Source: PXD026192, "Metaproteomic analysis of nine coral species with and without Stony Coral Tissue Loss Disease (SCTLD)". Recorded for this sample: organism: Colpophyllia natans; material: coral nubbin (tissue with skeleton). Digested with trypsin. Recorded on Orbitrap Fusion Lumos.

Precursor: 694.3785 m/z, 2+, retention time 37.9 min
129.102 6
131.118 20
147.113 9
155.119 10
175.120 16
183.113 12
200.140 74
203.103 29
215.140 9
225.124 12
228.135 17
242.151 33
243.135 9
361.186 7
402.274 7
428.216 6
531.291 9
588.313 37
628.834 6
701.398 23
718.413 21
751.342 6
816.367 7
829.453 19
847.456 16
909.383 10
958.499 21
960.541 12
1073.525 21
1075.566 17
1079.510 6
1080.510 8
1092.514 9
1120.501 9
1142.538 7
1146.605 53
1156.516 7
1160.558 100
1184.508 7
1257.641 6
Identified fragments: y1-H2O at 129.102, y1 at 147.113, b2-NH3 at 225.124, b2 at 242.151, y4 at 402.274, b4 at 428.216, y12-H2O 2+ at 628.834, y7 at 718.413, y8-H2O at 829.453, y8 at 847.456, y9 at 960.541, y10 at 1075.566, y11 at 1146.605, y12-NH3 at 1257.641
Suggested sequence: LQADLESTQAALK - firm, 99%
Elemental formula: C59H102N16O22
Calculated monoisotopic mass: 1386.7355 Da
Precursor error: +5.0 ppm
Explained intensity: 31%
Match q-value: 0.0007
Probable second peptide in the scan: NISDEQLGGIADR (2+), giving y1 at 175.120, b2 at 228.135, y3 at 361.186, y5 at 531.291, y6 at 588.313, y7 at 701.398, y9 at 958.499, y10 at 1073.525, y11 at 1160.558